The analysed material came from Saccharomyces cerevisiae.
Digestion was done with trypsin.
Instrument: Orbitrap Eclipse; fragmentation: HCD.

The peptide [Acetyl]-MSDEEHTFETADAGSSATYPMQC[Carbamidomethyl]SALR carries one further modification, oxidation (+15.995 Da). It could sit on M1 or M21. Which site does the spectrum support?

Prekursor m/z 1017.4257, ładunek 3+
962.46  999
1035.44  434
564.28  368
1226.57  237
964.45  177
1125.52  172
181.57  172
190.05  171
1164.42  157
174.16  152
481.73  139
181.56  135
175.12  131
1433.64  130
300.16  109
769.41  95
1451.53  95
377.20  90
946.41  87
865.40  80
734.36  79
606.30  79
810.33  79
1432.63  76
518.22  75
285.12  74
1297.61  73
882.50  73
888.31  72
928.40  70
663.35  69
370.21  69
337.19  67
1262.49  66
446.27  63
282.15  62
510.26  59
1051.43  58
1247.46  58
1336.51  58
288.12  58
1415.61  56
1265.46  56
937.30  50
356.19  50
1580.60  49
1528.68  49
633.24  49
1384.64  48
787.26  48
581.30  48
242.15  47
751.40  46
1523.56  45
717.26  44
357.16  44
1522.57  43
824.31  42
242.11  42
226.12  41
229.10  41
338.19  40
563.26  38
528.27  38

The site is M1: [Acetyl]-M[Oxidation]SDEEHTFETADAGSSATYPMQC[Carbamidomethyl]SALR. Modification at M1 explains y8 at 962.46, y9 at 1125.52 and y10 at 1226.57; modification at M21 does not.

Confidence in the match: 99%
Peak annotations: {"y1": 175.12, "y4": 446.27, "y5": 606.30, "y6": 734.36, "y7": 865.40, "y8": 962.46, "y8 2+": 481.73, "y9": 1125.52, "y9 2+": 563.26, "y10": 1226.57, "y11": 1297.61, "y12": 1384.64, "y14": 1528.68, "b1": 190.05, "b6": 787.26, "b7": 888.31, "b9": 1164.42, "b10": 1265.46, "b10 2+": 633.24, "b11": 1336.51, "b12": 1451.53, "b13": 1522.57, "b7-CH4SO": 824.31, "b10-H2O": 1247.46, "b12-H2O 2+": 717.26, "int PM": 229.10, "int TAD": 288.12, "int PMQ": 357.16, "b13 isotope": 1523.56}